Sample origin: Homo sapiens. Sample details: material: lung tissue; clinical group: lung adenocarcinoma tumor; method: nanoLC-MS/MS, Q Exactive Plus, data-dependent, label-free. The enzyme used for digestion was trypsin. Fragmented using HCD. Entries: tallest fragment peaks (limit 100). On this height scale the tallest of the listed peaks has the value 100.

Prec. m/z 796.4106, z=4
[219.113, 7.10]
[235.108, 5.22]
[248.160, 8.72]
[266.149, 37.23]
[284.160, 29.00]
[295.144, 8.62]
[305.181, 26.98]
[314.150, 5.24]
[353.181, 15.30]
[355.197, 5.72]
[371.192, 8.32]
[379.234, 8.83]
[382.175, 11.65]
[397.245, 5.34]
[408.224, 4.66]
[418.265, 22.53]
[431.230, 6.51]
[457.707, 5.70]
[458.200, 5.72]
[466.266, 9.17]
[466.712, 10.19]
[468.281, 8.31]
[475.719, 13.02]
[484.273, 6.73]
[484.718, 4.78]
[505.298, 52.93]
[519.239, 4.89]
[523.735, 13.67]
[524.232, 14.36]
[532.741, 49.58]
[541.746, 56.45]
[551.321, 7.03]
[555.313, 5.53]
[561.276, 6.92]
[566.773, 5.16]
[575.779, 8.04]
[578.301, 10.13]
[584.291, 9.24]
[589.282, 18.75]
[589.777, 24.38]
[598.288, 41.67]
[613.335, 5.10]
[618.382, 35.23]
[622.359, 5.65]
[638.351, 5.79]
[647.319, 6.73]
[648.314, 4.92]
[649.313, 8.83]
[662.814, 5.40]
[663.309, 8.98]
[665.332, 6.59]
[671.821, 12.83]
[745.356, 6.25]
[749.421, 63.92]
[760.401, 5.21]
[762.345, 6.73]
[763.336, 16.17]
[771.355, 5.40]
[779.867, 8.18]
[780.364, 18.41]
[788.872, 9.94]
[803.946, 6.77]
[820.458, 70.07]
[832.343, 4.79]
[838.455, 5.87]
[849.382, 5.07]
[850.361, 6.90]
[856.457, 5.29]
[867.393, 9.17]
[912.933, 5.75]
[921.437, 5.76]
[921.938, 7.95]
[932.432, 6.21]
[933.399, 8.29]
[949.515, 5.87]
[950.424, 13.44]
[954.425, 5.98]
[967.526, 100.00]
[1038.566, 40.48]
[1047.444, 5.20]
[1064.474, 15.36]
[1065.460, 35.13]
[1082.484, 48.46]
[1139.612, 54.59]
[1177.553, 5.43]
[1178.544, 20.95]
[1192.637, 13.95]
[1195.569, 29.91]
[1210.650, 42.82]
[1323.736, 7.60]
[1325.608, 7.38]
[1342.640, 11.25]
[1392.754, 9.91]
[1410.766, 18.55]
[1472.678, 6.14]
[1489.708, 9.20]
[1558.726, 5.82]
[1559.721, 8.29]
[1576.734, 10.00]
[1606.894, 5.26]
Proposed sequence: QLAHQSN[Deamidated]STNIFFSPVSIATAFAMLSLGTK 95%
PTMs: deamidation on N7 | Chemical formula: C143H224N36O44S | Monoisotopic mass: 3181.6118 Da | Error: +0.5 ppm | Cleavages seen: 22 of 29 | Source protein: Alpha-1-antitrypsin (SERPINA1, P01009) | Taxon: Homo sapiens | Measured neutral mass: 3181.613 Da | Order not shown by the fragments: Q1-Q5, T9-N10, P15-V16, T29-K30
Annotated peaks: y9 967.53, y8 820.46, y7 749.42, b10²⁺ 541.75, y11 1139.61, y5 505.30, b10-H2O²⁺ 532.74, b10 1082.48, y12 1210.65, b11²⁺ 598.29, y10 1038.57, int SPV-H2O 266.15, y6 618.38, b10-NH3 1065.46, b11 1195.57, int SPV 284.16, y3 305.18, b11-NH3²⁺ 589.78, y4 418.27, b11-NH3 1178.54, b11-H2O²⁺ 589.28, y14 1410.77, b7 780.36, b7-NH3 763.34, b10-H2O 1064.47, y12-H2O 1192.64, b9-H2O 950.42, b9-H2O²⁺ 475.72, b12²⁺ 671.82, b7-NH3²⁺ 382.18, b12 1342.64, b5 578.30, b14 1576.73, b14²⁺ 788.87, y14-H2O 1392.75, b13 1489.71, b8 867.39, b12-NH3²⁺ 663.31, y2 248.16, int FF 295.14, int SPVS 371.19, int PVSIA 468.28, b14-NH3 1559.72, b14-H2O²⁺ 779.87, b17-NH3²⁺ 921.94, y13 1323.74, b12-NH3 1325.61, int AF 219.11, b5-NH3 561.28, b8-NH3 850.36, y16²⁺ 803.95, b6-H2O 647.32, b7-H2O 762.35, b6 665.33, int FSPV 431.23, b13²⁺ 745.36, b13-NH3 1472.68, y17-H2O²⁺ 838.46, y9-H2O 949.52, b14-H2O 1558.73, b17-H2O²⁺ 921.44, b11-H2O 1177.55, b12-H2O²⁺ 662.81, int PVSI 397.25, y16 1606.89, int FS 235.11, b8-H2O 849.38, b6-NH3 648.31, int IFF 408.22